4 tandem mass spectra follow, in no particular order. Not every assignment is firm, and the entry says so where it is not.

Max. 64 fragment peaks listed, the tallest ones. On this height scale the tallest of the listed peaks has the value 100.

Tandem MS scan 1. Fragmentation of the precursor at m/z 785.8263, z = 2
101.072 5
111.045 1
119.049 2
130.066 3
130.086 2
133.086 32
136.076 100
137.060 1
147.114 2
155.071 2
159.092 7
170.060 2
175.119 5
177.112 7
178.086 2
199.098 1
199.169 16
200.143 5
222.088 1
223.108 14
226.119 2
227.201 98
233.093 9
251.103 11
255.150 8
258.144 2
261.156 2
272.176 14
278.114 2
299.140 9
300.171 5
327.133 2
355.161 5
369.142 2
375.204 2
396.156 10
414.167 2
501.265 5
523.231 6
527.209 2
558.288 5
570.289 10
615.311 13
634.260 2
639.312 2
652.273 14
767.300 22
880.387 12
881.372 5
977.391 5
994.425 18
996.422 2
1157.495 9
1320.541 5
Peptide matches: {"YSYYNLDESC(cam)TR": "near certain, 99%"}
Error: -1.6 ppm
Observed mass: 1569.638 Da
Stretches of unproven order: Y1-S2, S9-T11
Ion assignments: y1 +R at 175.12, y4 +SC(cam)T at 523.23, y5 +E at 652.27, y6 +D at 767.30, y7 +L at 880.39, y8 +N at 994.43, y9 +Y at 1157.50, b2 +YS at 251.10, b3 +Y at 414.17, y5-H2O at 634.26, b2-H2O at 233.09, b3-H2O at 396.16, a2 at 223.11, internal YN at 278.11, internal YY-CO at 299.14, internal YY at 327.13, Imm-Y at 136.08

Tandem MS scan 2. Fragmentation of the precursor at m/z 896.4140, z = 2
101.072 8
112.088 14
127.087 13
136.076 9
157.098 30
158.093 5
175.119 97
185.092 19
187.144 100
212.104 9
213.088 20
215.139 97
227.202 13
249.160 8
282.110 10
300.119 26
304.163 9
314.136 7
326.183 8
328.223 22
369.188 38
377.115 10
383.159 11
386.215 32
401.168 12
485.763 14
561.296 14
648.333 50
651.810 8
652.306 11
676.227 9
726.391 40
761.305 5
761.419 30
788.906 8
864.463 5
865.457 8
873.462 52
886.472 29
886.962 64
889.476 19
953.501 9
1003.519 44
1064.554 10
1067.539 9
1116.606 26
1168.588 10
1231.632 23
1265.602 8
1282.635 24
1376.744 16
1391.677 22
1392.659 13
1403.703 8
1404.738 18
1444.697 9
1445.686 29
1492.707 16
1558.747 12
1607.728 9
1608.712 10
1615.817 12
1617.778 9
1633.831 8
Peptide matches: {"SPDTC(cam)DLNQLSSGIER": "near certain, 99%"}
Error: +1.6 ppm
Observed mass: 1790.813 Da
Stretches of unproven order: S1-P2, S12-I14
Ion assignments: y1 +R at 175.12, y2 +E at 304.16, y5 +SGI at 561.30, y6 +S at 648.33, y7 +L at 761.42, y8 +Q at 889.48, y9 +N at 1003.52, y10 +L at 1116.61, y11 +D at 1231.63, y12 +C(cam) at 1391.68, y13 +T at 1492.71, y14 +D at 1607.73, b2 +SP at 185.09, b3 +D at 300.12, b4 +T at 401.17, b6 +C(cam)D at 676.23, y1-NH3 at 158.09, b3-H2O at 282.11, b4-H2O at 383.16, a2 at 157.10, internal PDT at 314.14, internal DTC(cam) at 377.12, Imm-Q at 101.07, Imm-R-NH3 at 112.09

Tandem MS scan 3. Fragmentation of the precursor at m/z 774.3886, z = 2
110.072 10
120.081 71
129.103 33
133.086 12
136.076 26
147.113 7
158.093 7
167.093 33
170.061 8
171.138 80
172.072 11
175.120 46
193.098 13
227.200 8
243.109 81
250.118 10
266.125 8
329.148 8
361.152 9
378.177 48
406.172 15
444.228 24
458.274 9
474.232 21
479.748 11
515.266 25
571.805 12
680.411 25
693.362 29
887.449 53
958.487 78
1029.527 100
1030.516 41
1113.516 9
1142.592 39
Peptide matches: {"AGNYLAAH(cam)YQNLR": "very likely, 90%"}
Error: -0.9 ppm
Observed mass: 1546.763 Da
Stretches of unproven order: A1-N3, Y9-L12
Ion assignments: y1 +R at 175.12, y5 at 693.36, y6 +H(cam) at 887.45, y6++ at 444.23, y7 +A at 958.49, y7++ at 479.75, y8 +A at 1029.53, y8++ at 515.27, y9++ +L at 571.81, b3 +AGN at 243.11, b4 +Y at 406.17, y1-NH3 at 158.09, a4 at 378.18, internal GN at 172.07, internal AH(cam) at 266.13, Imm-H at 110.07, Imm-Y at 136.08

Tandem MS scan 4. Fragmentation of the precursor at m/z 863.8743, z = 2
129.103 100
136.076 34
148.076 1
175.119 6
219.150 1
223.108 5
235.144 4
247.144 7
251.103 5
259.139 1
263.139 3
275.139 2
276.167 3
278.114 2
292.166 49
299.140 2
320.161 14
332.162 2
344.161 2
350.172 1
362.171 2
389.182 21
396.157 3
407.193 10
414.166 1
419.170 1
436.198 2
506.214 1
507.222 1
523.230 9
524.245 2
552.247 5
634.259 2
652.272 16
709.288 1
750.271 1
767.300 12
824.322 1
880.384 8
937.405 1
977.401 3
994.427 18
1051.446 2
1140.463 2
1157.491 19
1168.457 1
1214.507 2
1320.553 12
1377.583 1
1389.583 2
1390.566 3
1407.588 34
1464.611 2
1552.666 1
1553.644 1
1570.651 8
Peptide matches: {"(cam)-VYSYYNLDESC(cam)TR": "likely, 80%"}
Observed mass: 1725.734 Da
Ion assignments: y1 +R at 175.12, y2 +T at 276.17, y3 +C(cam) at 436.20, y4 +S at 523.23, y5 +E at 652.27, y6 +D at 767.30, y7 +L at 880.38, y8 +N at 994.43, y9 +Y at 1157.49, y10 +Y at 1320.55, y11 +S at 1407.59, y12 +Y at 1570.65, b2 +(cam)-VY at 320.16, b3 +S at 407.19, y2-NH3 at 259.14, y3-NH3 at 419.17, y5-H2O at 634.26, y6-NH3 at 750.27, y8-NH3 at 977.40, y9-NH3 at 1140.46, y11-H2O at 1389.58, y11-NH3 at 1390.57, b3-H2O at 389.18, b4-H2O at 552.25, a1 at 129.10, a2 at 292.17, internal YS-CO at 223.11, internal YS at 251.10, internal YN at 278.11, internal YSY-H2O at 396.16, internal YSY at 414.17, Imm-Y at 136.08

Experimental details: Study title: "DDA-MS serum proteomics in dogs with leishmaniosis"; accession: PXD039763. Sampled organism(s): Canis lupus familiaris. Sample conditions: material: serum; extract: SCX elution 100 mM NH4HCO3. Digested with trypsin. The data come from Q Exactive.